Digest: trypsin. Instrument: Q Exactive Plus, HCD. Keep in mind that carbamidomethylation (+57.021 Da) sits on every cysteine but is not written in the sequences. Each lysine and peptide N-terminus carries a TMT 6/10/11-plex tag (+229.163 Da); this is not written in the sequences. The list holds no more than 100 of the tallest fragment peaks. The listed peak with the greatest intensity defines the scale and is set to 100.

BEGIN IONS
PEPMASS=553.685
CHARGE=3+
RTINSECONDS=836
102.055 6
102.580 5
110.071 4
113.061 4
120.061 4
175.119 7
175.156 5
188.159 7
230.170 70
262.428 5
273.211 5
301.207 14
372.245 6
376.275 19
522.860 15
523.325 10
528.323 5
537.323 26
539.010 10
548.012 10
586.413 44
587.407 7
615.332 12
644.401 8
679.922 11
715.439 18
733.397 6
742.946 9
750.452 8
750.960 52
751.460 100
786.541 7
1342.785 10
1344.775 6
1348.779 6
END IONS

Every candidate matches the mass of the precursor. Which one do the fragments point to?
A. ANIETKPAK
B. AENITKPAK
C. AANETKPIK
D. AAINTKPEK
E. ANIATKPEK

Candidate C: AANETKPIK. Count the b and y ions that match: 3 for A, 3 for B, 9 for C, 5 for D and 3 for E.

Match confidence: 0.99
Ions assigned:
102.055  imm E
230.170  tag ion
273.211  a1
301.207  b1
372.245  b2
376.275  y1
522.860  y5 2+
528.323  b6-H2O 2+
537.323  b6 2+
548.012  precursor-NH3 3+
586.413  y3
615.332  b4
644.401  y7 2+
679.922  y8 2+